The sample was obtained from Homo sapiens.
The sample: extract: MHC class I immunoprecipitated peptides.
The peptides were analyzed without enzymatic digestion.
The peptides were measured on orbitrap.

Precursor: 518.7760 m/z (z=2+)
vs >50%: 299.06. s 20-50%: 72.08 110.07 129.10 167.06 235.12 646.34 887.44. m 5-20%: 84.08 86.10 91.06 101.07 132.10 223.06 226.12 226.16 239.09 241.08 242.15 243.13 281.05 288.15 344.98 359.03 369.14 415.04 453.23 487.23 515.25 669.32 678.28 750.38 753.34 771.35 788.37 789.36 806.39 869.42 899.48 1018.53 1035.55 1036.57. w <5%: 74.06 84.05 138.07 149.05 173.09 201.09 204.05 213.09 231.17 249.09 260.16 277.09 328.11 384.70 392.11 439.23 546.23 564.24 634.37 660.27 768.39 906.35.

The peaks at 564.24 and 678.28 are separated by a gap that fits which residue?
The interval measures 114.04 and matches asparagine (N), residue mass 114.04.

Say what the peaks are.
132.10 = y1 +L, 231.17 = y2 +V, 899.48 = y8, 235.12 = b2 +HP, 564.24 = b5 +AEE, 678.28 = b6 +N, 806.39 = b7 +K, 453.23 = b8++ +V, 288.15 = b3-H2O, 546.23 = b5-H2O, 660.27 = b6-H2O, 788.37 = b7-H2O, 789.36 = b7-NH3, 887.44 = b8-H2O, 669.32 = internal-PAEENK, 72.08 = imm. V, 84.05 = imm. E-H2O, 84.08 = imm. K-NH3, 86.10 = imm. L/I, 110.07 = imm. H

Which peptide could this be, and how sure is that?
HPAEENKVL
Assignment confidence: 99%

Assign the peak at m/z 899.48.
m/z 899.48: y8, the last 8 residues (PAEENKVL), charge 1+.